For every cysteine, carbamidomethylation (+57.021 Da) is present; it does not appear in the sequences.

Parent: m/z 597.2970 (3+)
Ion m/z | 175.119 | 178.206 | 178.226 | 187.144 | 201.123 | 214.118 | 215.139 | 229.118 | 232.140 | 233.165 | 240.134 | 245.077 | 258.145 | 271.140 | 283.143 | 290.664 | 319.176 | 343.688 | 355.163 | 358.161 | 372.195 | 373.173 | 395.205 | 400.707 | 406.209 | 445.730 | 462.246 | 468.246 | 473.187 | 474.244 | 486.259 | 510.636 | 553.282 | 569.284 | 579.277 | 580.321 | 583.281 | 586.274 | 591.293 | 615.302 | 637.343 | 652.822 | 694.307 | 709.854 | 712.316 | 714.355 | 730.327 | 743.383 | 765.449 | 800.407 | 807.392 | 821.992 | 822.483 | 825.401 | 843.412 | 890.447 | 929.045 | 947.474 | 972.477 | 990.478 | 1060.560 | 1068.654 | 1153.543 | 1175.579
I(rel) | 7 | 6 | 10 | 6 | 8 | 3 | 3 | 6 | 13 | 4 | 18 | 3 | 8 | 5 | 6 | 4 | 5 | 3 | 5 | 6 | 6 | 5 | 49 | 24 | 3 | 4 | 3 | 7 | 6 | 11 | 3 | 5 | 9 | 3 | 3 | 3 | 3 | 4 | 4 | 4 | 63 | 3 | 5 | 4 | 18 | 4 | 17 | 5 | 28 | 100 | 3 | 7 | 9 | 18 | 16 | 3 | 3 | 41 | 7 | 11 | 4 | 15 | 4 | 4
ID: EKDLEDLFYK(+114.04)YGR (0.99)
Formula: C81H120N20O26
Calculated mass: 1788.8683 Da
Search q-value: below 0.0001
From protein: Serine/arginine-rich splicing factor 9 (SRSF9, Q13242)
Protein positions: 27-39
Species: Homo sapiens
Measured neutral mass: 1788.869 Da
Peak identities: y(1) (175.119); int DL-CO (201.123); int DL (229.118); y(2) (232.140); b(2)-H2O (240.134); int ED (245.077); b(2) (258.145); y(4)++ (319.176); b(3)-H2O (355.163); int DLE (358.161); b(3) (373.173); y(3) (395.205); y(5)++ (400.707); int YK(+114.04) (406.209); b(4)-H2O (468.246); int DLED (473.187); y(6)++ (474.244); b(4) (486.259); int FYK(+114.04) (553.282); precursor-H2O+++ (591.293); b(5) (615.302); y(4) (637.343); y(9)++ (652.822); b(6)-H2O (712.316); b(6) (730.327); y(5) (800.407); b(7)-H2O (825.401); b(7) (843.412); y(6) (947.474); b(8)-H2O (972.477); b(8) (990.478); y(7) (1060.560); b(9) (1153.543); y(8) (1175.579)

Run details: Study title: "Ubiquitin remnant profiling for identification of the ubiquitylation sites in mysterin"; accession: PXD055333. Source organism: Homo sapiens. Conditions of this sample: strain: HEK293T; material: cells; extract: K-ε-GG ubiquitin remnant peptide enrichment. Proteolytic enzyme: trypsin. MS2 spectra: HCD, acquired on Orbitrap Fusion Lumos.